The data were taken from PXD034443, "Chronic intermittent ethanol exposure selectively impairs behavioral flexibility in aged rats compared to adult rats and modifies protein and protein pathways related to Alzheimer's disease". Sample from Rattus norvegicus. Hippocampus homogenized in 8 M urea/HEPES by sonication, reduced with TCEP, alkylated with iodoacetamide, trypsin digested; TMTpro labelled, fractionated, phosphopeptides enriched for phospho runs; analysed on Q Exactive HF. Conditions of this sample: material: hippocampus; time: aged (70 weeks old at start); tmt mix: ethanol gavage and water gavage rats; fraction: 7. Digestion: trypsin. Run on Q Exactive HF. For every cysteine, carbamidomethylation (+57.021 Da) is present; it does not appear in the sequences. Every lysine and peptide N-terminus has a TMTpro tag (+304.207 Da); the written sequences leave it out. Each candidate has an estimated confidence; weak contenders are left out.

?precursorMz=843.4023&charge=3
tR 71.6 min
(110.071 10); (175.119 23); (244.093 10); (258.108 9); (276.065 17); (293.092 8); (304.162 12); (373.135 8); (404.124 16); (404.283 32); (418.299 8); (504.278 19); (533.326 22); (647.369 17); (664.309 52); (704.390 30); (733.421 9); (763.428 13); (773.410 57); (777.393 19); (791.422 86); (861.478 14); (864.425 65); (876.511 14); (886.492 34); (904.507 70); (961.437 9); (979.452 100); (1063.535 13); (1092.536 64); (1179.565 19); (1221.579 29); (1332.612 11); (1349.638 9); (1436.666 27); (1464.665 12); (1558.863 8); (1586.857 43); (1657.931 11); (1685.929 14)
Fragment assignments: 175.119 (y1 +R), 304.162 (y2 +E), 504.278 (y4 +SI), 664.309 (y5 +C), 777.393 (y6 +I), 864.425 (y7 +S), 979.452 (y8 +D), 1092.536 (y9 +I), 1221.579 (y10 +E), 1349.638 (y11 +Q), 1464.665 (y12 +D), 404.283 (b1 +V), 533.326 (b2 +E), 647.369 (b3 +N), 704.390 (b4 +G), 791.422 (b5 +S), 904.507 (b6 +L), 1179.565 (b8 +CD), 1436.666 (b10 +QE), 961.437 (y8-H2O), 1332.612 (y11-NH3), 773.410 (b5-H2O), 886.492 (b6-H2O), 763.428 (a5), 876.511 (a6), 244.093 (internal EN), 258.108 (internal QE), 276.065 (internal CD), 373.135 (internal DQE), 404.124 (internal CDQ)
Candidate: VENGSLCDQEIDSICSIER
Match confidence: secure
Mods: only the fixed ones
Chemical formula: C96[13C]7H171N27[15N]2O40S2
Error: -0.2 ppm
Bonds covered: 17 of 18
Protein match: Phosphatidylinositol 3,4,5-trisphosphate 3-phosphatase and dual-specificity protein phosphatase PTEN (Pten, O54857)
Precursor neutral mass: 2527.185 Da
Residues the ladder does not order: S16-I17